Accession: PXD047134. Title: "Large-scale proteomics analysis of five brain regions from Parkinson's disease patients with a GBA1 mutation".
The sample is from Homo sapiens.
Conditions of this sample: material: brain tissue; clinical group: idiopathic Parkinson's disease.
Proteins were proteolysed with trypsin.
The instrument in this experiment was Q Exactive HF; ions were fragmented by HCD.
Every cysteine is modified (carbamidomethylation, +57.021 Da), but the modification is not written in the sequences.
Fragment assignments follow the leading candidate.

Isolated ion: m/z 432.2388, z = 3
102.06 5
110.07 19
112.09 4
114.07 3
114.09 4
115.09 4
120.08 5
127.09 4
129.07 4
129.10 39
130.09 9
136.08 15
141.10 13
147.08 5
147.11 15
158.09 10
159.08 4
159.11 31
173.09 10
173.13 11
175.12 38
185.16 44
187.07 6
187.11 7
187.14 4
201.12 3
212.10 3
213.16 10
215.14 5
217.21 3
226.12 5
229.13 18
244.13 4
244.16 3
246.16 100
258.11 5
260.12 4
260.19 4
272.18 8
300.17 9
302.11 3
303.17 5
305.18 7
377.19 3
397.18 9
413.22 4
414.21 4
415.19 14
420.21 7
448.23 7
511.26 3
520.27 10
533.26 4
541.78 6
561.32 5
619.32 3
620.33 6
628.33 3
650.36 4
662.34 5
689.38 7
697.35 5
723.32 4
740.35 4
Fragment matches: 147.11 is y1 +K | 305.18 is y3 +GT | 420.21 is y4 +D | 541.78 is y9^2+ | 213.16 is b2 +VI | 129.10 is y1-H2O | 130.09 is y1-NH3 | 185.16 is a2 | 136.08 is immonium Y
Possible peptides:
1) VIVDKYR(cit)DGTK (confidence 75%)